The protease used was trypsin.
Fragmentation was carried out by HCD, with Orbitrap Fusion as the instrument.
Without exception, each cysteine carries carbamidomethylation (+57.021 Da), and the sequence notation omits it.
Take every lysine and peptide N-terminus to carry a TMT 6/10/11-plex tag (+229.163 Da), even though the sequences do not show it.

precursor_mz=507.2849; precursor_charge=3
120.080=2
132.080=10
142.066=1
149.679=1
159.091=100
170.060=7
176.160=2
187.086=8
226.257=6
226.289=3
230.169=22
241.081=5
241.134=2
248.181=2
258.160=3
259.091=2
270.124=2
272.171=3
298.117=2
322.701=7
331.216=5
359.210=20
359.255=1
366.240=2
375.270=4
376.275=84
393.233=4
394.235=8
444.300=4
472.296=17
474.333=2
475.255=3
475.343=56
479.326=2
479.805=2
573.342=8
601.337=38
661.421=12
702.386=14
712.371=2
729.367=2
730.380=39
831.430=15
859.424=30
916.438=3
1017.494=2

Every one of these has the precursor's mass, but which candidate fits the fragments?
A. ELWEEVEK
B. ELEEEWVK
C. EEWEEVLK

ELEEEWVK (B).

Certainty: 0.99
Marked peaks: 376.28 y(1), 475.34 y(2), 661.42 y(3), 331.22 y(3)++, 359.21 b(1), 472.30 b(2), 601.34 b(3), 730.38 b(4), 859.42 b(5), 322.70 y(3)-NH3++, 712.37 b(4)-H2O, 444.30 a(2), 573.34 a(3), 702.39 a(4), 831.43 a(5), 241.08 internal EE-H2O, 259.09 internal EE, 159.09 imm W, 230.17 cleaved tag